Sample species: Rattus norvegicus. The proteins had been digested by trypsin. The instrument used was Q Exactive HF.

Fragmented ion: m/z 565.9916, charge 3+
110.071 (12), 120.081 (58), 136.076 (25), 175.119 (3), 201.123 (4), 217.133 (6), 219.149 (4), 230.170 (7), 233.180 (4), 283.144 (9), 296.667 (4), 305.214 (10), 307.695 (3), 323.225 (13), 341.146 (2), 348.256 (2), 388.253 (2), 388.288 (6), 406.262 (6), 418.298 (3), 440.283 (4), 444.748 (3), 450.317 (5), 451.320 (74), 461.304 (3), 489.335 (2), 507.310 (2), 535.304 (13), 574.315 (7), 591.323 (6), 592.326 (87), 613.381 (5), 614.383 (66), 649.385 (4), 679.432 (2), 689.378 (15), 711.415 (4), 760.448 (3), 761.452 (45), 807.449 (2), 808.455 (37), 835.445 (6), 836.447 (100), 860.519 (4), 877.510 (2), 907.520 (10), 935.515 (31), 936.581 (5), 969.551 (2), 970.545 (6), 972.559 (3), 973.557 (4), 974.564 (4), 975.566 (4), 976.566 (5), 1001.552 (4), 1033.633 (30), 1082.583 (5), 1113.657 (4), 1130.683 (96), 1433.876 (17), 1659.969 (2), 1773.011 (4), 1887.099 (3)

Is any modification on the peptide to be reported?
Yes: a TMTpro tag on the N-terminus and a TMTpro tag on K9.

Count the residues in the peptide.
Residues: 9.

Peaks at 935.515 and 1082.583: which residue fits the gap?
Difference 147.068, in line with phenylalanine (F) (residue mass 147.068).

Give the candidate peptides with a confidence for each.
[TMTpro]-TEGPFVFYK[TMTpro] [99%]

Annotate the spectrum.
immonium F at 120.081, immonium Y at 136.076, cleaved tag at 305.214, y2^2 at 307.695, b1 at 406.262, y1 at 451.320, a2 at 507.310, b2 at 535.304, b3-18 at 574.315, b3 at 592.326, y2 at 614.383, b4 at 689.378, y3 at 761.452, a5 at 808.455, b5 at 836.447, y4 at 860.519, a6 at 907.520, b6 at 935.515, b7 at 1082.583

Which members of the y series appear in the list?
y1, y2, y3 and y4.